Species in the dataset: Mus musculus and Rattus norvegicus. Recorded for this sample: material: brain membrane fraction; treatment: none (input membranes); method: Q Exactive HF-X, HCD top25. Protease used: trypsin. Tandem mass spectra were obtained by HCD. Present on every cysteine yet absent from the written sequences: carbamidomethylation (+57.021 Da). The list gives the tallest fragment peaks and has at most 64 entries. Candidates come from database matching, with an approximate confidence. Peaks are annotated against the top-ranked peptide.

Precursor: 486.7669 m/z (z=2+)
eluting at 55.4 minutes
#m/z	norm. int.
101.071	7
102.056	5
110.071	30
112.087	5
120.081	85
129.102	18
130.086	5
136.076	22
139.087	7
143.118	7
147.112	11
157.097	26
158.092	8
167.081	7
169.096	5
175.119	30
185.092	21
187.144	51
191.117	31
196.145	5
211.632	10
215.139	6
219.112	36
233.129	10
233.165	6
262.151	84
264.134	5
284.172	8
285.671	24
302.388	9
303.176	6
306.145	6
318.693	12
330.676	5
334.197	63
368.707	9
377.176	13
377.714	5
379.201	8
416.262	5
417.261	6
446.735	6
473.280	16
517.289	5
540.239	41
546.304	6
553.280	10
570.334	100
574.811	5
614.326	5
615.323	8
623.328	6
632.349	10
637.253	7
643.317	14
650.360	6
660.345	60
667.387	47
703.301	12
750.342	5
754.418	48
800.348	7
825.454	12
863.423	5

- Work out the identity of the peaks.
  {"175.12": "y1 +R", "303.18": "y2 +Q", "416.26": "y3 +L", "473.28": "y4 +G", "570.33": "y5 +P", "285.67": "y5 2+", "667.39": "y6 +P", "334.20": "y6 2+", "754.42": "y7 +S", "377.71": "y7 2+", "825.45": "y8 +A", "219.11": "b2 +FA", "306.15": "b3 +S", "158.09": "y1-NH3", "650.36": "y6-NH3", "368.71": "y7-H2O 2+", "191.12": "a2", "157.10": "SP-CO internal", "167.08": "SP-H2O internal", "185.09": "SP internal", "101.07": "imm Q", "112.09": "imm R-NH3", "120.08": "imm F"}

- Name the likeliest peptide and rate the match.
  FASPPGLQR
Certainty: almost certain, 99%